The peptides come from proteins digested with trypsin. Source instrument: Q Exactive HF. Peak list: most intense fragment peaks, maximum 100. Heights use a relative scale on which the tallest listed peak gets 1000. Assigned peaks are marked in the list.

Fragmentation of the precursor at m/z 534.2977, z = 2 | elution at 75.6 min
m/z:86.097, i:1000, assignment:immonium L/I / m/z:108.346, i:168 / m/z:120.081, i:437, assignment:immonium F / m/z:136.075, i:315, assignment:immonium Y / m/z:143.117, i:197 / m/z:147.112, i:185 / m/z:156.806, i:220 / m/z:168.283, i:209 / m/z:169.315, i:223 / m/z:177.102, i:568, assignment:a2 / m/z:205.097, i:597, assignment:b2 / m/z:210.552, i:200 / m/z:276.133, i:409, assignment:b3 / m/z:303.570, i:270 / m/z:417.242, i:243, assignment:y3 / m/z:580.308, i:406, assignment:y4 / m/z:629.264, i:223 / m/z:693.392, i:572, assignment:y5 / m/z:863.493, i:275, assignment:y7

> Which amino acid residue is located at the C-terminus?
Arginine (R).

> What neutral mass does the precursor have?
The calculation (m/z − 1.00728) × 2 returns 1066.581 Da.

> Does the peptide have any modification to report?
Nope.

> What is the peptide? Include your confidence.
GFAVLYLER - 0.99

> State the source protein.
Complement component C8 gamma chain (C8G, A0A3Q1MRQ2), residues 284 to 292.

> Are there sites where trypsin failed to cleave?
No.

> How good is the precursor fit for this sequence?
The deviation from the calculated m/z of 534.2978 is -0.3 ppm.